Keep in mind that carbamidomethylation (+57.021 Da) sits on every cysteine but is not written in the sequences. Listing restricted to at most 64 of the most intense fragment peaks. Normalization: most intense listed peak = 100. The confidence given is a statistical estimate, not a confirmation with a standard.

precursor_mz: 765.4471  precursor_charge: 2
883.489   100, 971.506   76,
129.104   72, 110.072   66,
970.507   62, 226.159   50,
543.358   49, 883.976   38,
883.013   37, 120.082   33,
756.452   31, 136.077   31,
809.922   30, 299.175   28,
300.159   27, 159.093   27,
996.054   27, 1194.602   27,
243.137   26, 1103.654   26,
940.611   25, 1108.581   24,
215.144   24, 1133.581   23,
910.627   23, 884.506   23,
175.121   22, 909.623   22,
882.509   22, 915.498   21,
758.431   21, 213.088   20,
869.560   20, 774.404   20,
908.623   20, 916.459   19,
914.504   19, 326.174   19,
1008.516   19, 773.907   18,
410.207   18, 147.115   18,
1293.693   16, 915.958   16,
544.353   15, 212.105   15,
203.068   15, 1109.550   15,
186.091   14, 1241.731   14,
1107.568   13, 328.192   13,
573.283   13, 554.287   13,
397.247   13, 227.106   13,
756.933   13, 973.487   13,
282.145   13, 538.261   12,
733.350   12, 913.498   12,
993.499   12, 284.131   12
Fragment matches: 147.12 (y1); 543.36 (y5); 756.45 (y7); 869.56 (y8); 940.61 (y9); 1103.65 (y10); 186.09 (b2); 299.18 (b3); 774.40 (b7); 129.10 (y1-H2O); 282.15 (b3-NH3); 410.21 (b4-NH3); 573.28 (b5-NH3); 970.51 (b9-NH3); 756.93 (p-NH3²⁺); 397.25 (int(VPIS)); 136.08 (immonium Y)
Rank 1: QGLQYALNVPISVK, probability 0.99
PTMs: none
Elemental formula: C70H116N18O20
Monoisotopic mass: 1528.8613 Da
Precursor mass error: +12.0 ppm
Intensity explained: 29%
Cleavages seen: 8 of 13
Protein: Zinc finger protein 148 (ZNF148, Q9UQR1)
Species: Homo sapiens
Measured neutral mass: 1528.880 Da
Termini: one end was not made by the enzyme

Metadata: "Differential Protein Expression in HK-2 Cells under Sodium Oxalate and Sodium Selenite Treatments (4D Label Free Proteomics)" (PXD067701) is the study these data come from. Sample from Homo sapiens. Sample conditions: strain: HK-2; material: cells. The digest was prepared with trypsin. The measurements used Q Exactive as the mass spectrometer and HCD for fragmentation.